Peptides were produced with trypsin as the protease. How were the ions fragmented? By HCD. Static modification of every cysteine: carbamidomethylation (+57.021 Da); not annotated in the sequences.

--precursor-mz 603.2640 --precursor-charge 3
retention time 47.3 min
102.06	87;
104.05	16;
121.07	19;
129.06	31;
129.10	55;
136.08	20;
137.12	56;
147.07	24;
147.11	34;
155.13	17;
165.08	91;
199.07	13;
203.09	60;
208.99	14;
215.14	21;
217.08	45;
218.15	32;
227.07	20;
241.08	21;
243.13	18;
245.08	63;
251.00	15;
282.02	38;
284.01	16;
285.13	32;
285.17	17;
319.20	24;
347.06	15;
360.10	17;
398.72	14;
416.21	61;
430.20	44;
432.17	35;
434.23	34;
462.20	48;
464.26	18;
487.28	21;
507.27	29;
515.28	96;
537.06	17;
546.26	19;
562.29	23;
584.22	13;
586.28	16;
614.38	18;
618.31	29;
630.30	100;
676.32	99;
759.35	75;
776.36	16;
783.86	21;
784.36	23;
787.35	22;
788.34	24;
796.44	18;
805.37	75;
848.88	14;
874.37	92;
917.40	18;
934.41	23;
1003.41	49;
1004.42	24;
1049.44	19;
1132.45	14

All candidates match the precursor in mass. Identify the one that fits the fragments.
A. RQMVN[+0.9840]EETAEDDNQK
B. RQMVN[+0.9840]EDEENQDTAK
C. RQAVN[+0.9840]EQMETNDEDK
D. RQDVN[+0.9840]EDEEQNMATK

(B)

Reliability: 99%
Fragment ions: y_1 at 147.11; y_2 at 218.15; y_3 at 319.20; y_4 at 434.23; y_5 at 562.29; y_6 at 676.32; y_7 at 805.37; y_8 at 934.41; y_9 at 1049.44; b_2 at 285.17; b_3 at 416.21; b_4 at 515.28; b_5 at 630.30; b_6 at 759.35; b_7 at 874.37; b_8 at 1003.41; b_9 at 1132.45; y_1-H2O at 129.10; y_7-H2O at 787.35; y_7-NH3 at 788.34; y_8-NH3 at 917.40; a_4 at 487.28; int. DT-H2O at 199.07; int. DT at 217.08; int. N[+0.9840]E-H2O at 227.07; int. N[+0.9840]E at 245.08; int. N[+0.9840]ED at 360.10; imm E at 102.06; imm M at 104.05